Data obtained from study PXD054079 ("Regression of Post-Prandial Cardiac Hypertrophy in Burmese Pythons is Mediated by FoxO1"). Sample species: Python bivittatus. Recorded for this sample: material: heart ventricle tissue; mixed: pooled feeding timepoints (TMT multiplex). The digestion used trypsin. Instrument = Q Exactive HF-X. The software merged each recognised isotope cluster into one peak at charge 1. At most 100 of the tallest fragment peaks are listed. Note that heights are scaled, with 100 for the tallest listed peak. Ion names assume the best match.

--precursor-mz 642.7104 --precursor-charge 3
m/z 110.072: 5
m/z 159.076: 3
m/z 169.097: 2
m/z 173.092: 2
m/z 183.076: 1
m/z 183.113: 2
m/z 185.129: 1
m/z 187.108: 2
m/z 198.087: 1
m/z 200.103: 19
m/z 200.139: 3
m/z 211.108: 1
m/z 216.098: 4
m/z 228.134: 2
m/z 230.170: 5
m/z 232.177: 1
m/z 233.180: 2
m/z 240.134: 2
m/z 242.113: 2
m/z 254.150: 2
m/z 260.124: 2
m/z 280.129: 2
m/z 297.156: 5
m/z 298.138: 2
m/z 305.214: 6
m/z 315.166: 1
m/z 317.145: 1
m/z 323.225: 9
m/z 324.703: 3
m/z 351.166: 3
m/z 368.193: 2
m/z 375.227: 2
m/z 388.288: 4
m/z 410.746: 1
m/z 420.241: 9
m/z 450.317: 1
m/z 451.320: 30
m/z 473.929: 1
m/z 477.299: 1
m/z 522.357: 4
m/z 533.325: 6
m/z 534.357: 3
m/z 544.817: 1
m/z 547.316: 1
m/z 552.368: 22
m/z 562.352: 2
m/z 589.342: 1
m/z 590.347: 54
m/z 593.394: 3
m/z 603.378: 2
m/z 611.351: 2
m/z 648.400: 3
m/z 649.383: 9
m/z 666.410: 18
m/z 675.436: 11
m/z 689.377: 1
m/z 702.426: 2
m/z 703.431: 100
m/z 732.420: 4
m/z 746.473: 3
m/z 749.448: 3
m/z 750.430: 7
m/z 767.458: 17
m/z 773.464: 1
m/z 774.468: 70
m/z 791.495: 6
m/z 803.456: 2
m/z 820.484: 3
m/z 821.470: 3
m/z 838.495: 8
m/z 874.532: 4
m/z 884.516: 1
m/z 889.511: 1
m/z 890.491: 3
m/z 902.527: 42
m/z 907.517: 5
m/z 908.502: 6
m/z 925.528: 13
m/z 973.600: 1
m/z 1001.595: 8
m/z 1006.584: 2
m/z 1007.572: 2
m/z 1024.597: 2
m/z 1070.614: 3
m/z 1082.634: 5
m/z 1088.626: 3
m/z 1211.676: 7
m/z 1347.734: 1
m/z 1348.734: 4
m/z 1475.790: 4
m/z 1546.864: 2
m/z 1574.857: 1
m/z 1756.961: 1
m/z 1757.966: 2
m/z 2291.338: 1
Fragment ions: b4 = 703.431; b5 = 774.468; b3 = 590.347; b6 = 902.527; y1 = 451.320; y2 = 552.368; internal-AQ = 200.103; y3 = 666.410; y4 = 767.458; y6 = 925.528; a4 = 675.436; y3-NH3 = 649.383; b1 = 420.241; b7 = 1001.595; y5 = 838.495; y4-NH3 = 750.430; b2 = 533.325; y6-NH3 = 908.502; tag ion = 305.214; internal-QVS-H2O = 297.156; y6-H2O = 907.517; a6 = 874.532; internal-TN = 216.098; b12 = 1475.790; y2-H2O = 534.357; y3-H2O = 648.400; b8-H2O = 1070.614; y5-NH3 = 821.470; y3-H2O++ = 324.703; y4-H2O = 749.448; y5-H2O = 820.484; a5 = 746.473; b8 = 1088.626; internal-QV-CO = 200.139; internal-SA = 159.076; y7 = 1024.597; y4-H2O++ = 375.227; internal-SAT = 260.124; a3 = 562.352; internal-VS = 187.108; internal-QV = 228.134; internal-VS-H2O = 169.097; y7-H2O = 1006.584; internal-AT = 173.092; internal-SAT-H2O = 242.113; y7-NH3 = 1007.572; internal-QVS = 315.166; internal-LA = 185.129; a7 = 973.600; y5-H2O++ = 410.746; b6-H2O = 884.516; internal-TNT = 317.145; internal-TN-H2O = 198.087
Leading candidate: (tmtpro)-DLGLAQVSATNTK(tmtpro)
Match confidence: 99%
Next best: -
Modifications: a TMTpro tag on the N-terminus and a TMTpro tag on K13
Chemical formula: C71[13C]14H146N18[15N]4O27
Species: Python bivittatus
Precursor neutral mass: 1925.109 Da
Order not fixed by the main ion series: none